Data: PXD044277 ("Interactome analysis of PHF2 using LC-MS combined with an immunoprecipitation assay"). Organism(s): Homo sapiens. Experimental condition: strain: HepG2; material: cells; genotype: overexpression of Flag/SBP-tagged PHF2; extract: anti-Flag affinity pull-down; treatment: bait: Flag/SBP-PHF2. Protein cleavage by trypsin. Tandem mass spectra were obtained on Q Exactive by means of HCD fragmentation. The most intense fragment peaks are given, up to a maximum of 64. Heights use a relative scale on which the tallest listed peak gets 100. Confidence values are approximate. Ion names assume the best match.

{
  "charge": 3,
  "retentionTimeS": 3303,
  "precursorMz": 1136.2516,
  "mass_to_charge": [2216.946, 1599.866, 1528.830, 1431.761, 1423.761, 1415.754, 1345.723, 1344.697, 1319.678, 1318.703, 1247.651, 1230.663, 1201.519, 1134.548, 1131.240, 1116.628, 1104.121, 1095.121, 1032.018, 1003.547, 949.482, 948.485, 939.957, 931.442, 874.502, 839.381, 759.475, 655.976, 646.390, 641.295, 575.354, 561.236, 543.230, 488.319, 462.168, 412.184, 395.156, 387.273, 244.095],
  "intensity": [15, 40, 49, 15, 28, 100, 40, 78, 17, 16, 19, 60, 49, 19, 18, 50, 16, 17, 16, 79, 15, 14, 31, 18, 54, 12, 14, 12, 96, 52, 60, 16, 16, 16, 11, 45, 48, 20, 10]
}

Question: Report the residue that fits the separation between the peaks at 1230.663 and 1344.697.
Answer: The spacing of 114.034 matches asparagine (N), whose residue mass is 114.043.

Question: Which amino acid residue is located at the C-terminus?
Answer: Residue: arginine (R).

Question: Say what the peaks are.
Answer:
* 387.273 = y3
* 488.319 = y4
* 575.354 = y5
* 646.390 = y6
* 759.475 = y7
* 874.502 = y8
* 1003.547 = y9
* 1116.628 = y10
* 1230.663 = y11
* 1344.697 = y12
* 1415.754 = y13
* 1528.830 = y14
* 1599.866 = y15
* 1423.761 = y26++
* 244.095 = b3
* 462.168 = b5
* 561.236 = b6
* 1201.519 = b12
* 939.957 = b18++
* 1032.018 = b20++
* 1095.121 = y20-NH3++
* 543.230 = b6-H2O
* 839.381 = b16-NH3++
* 931.442 = b18-NH3++
* 641.295 = int. PDEKGN

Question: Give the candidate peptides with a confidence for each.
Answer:
- GADMSVPDEKGNPPLWLALANNLEDIASTLVR (almost certain)

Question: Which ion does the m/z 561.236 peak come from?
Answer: The peak at m/z 561.236 comes from b6, that is, the first 6 residues (GADMSV), charge 1+.

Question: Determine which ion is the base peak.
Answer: The peak at m/z 1415.754 is y13: the last 13 residues (ANNLEDIASTLVR), charge 1+.

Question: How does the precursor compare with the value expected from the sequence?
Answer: The calculated m/z is 1136.2486, so the error is +2.7 ppm.